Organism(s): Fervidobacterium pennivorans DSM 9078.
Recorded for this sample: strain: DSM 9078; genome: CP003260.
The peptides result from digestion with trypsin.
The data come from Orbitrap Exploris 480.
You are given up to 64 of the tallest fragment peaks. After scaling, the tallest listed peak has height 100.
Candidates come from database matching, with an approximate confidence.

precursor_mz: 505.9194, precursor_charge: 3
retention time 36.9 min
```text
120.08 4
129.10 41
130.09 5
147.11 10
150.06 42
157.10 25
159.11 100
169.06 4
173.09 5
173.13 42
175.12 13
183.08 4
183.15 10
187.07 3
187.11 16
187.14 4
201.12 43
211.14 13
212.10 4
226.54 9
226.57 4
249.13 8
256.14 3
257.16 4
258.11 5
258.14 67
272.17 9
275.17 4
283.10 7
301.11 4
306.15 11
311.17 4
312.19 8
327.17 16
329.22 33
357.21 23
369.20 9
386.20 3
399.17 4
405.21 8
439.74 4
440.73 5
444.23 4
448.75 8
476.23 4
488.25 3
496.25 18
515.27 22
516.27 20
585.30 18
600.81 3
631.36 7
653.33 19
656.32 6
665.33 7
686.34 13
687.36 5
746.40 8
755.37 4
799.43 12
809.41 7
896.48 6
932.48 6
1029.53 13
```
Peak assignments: 147.11 -> y1 +K, 275.17 -> y2 +Q, 746.40 -> y6, 932.48 -> y7 +W, 1029.53 -> y8 +P, 515.27 -> y8^2, 600.81 -> y10^2 +GN, 665.33 -> y11^2 +E, 187.11 -> b2 +SV, 129.10 -> y1-18, 130.09 -> y1-17, 257.16 -> y2-18, 258.14 -> y2-17, 386.20 -> y3-18, 656.32 -> y11-18^2, 159.11 -> a2, 283.10 -> int(EGN-18), 301.11 -> int(EGN), 357.21 -> int(KVE), 399.17 -> int(PWD), 755.37 -> int(PWDKVE)
Peptide candidates:
#1 SVEGNPWDKVEQK (firm)
Molecular formula: C66H102N18O23
Monoisotopic mass: 1514.7365 Da
Bonds covered: 7 of 12
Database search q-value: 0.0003
Taxon: Fervidobacterium pennivorans
Precursor neutral mass: 1514.736 Da
Order not fixed by the main ion series: S1-V2, G4-N5, D8-E11